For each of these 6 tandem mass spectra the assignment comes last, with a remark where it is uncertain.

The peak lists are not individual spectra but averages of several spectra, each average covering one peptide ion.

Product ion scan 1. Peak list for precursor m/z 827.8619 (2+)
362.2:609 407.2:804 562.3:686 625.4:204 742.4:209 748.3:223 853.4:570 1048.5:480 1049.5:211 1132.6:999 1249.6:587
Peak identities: 562.3 -> y4, 1048.5 -> y9, 407.2 -> b4, 1049.5 -> y9+i
Suggested sequence: GDAYVTSDVGQHQMF
Confidence: 0.60
Also possible: nothing close

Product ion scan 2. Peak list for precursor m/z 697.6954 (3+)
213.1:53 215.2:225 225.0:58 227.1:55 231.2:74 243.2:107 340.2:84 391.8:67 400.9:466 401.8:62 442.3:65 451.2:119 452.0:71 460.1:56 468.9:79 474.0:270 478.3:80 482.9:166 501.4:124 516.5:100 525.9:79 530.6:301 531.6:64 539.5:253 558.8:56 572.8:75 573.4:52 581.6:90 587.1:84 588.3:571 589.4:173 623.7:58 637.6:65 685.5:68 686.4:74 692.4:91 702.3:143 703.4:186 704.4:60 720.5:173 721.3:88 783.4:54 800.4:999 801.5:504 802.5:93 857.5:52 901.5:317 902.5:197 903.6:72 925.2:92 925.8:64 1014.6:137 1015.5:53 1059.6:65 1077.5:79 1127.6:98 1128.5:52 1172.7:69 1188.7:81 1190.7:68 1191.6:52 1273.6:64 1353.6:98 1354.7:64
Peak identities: 501.4 -> y4, 588.3 -> y5 +S, 703.4 -> y6 +D, 800.4 -> y7 +P, 400.9 -> y7^2, 901.5 -> y8 +T, 451.2 -> y8^2, 1014.6 -> y9 +I, 1127.6 -> y10 +L, 1353.6 -> y12 +PE, 925.2 -> y16^2, 243.2 -> b2 +EL, 482.9 -> b8^2, 1077.5 -> b9 +L, 539.5 -> b9^2, 1190.7 -> b10 +I, 783.4 -> y7-17, 720.5 -> b6-18, 1059.6 -> b9-18, 1172.7 -> b10-18, 587.1 -> b10-18^2, 1273.6 -> b11-18, 215.2 -> a2, 589.4 -> y5+i, 704.4 -> y6+i, 801.5 -> y7+i, 902.5 -> y8+i, 1015.5 -> y9+i, 1128.5 -> y10+i, 1191.6 -> b10+i, 1354.7 -> y12+i
Suggested sequence: ELETKHPELITPDSPTQR
Confidence: 0.99
Also possible: nothing close

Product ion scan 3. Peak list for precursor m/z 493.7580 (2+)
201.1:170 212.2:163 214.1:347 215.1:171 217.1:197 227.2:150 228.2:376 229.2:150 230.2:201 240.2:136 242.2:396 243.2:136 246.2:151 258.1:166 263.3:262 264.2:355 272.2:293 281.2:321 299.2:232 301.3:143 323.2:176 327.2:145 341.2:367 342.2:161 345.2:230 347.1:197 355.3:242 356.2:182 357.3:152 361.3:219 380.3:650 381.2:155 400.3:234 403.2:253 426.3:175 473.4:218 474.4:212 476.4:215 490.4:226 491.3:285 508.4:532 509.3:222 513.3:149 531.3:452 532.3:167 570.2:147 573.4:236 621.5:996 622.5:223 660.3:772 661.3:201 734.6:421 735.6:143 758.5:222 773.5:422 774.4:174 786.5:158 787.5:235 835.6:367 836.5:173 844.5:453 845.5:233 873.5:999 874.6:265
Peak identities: 272.2 -> y2 +PR, 403.2 -> y3 +M, 531.3 -> y4 +Q, 660.3 -> y5 +E, 773.5 -> y6 +L, 844.5 -> y7 +A, 214.1 -> b3 +AAA, 327.2 -> b4 +L, 532.3 -> y4+i, 661.3 -> y5+i, 774.4 -> y6+i, 845.5 -> y7+i
Suggested sequence: AAALEQMPR
Confidence: 0.90
Also possible: nothing close

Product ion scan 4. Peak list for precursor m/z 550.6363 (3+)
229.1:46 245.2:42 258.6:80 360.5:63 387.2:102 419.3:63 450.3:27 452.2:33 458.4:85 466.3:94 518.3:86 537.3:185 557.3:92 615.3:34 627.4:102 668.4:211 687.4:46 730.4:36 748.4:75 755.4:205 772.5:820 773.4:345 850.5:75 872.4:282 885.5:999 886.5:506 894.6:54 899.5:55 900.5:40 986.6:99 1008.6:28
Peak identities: 419.3 -> y3 +LMR, 258.6 -> y4^2 +P, 772.5 -> y6 +QQ, 885.5 -> y7 +I, 627.4 -> y5-17, 755.4 -> y6-17, 537.3 -> b5-18, 773.4 -> y6+i, 886.5 -> y7+i
Suggested sequence: HVFGNPLIQQPLMR
Confidence: 0.90
Also possible: nothing close

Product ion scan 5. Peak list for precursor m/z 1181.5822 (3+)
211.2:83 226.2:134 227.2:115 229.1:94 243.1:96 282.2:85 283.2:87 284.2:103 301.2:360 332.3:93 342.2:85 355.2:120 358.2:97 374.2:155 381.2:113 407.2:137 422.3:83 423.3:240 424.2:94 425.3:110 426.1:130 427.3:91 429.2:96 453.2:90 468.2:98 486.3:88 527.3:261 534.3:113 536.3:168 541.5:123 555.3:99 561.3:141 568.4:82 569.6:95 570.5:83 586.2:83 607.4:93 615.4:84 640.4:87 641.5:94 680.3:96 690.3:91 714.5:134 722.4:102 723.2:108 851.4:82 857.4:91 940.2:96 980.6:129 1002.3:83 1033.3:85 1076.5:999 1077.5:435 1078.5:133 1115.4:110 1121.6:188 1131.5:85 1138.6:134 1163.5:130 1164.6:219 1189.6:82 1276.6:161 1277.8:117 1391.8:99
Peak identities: 407.2 -> y3 +TMR, 536.3 -> y4 +E, 722.4 -> y6 +SV, 851.4 -> y7 +E, 1076.5 -> y9 +PQ, 1189.6 -> y10 +I, 1276.6 -> y11 +S, 1391.8 -> y12 +N[Deamidated], 226.2 -> b2 +QP, 1138.6 -> b11, 422.3 -> b4-18, 607.4 -> b6-17, 1121.6 -> b11-17, 1077.5 -> y9+i, 1277.8 -> y11+i
Suggested sequence: QPVDIATDLNAPILGLYGGQDN[Deamidated]SIPQESVETMR
Confidence: 0.90
Also possible: nothing close

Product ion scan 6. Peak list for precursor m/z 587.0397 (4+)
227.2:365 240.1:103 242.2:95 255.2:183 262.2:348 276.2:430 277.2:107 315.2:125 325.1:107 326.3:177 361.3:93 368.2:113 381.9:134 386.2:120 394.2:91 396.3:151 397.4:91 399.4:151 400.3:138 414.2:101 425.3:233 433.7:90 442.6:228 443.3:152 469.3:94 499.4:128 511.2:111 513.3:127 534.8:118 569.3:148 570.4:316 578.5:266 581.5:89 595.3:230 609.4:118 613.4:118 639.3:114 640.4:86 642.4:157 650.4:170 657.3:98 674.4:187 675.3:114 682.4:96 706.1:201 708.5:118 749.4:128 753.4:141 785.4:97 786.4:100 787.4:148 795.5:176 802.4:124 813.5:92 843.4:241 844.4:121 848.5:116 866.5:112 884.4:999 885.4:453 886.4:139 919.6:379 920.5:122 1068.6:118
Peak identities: 276.2 -> y2 +TR, 650.4 -> y6, 787.4 -> y7 +H, 884.4 -> y8 +P, 499.4 -> y9^2 +I, 1068.6 -> y10 +A, 706.1 -> y14^2, 386.2 -> b3 +EQQ, 639.3 -> b12^2, 848.5 -> b16^2, 866.5 -> y8-18, 240.1 -> b2-18, 368.2 -> b3-18, 469.3 -> b4-18, 657.3 -> b6-18, 885.4 -> y8+i
Suggested sequence: EQQTSTFLGN[Deamidated]GIAIPHGTTDTR
Confidence: 0.90
Also possible: nothing close

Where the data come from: The sample originates from Escherichia coli. Fragmentation = HCD. The fragment scans are low resolution (about ±0.5 m/z).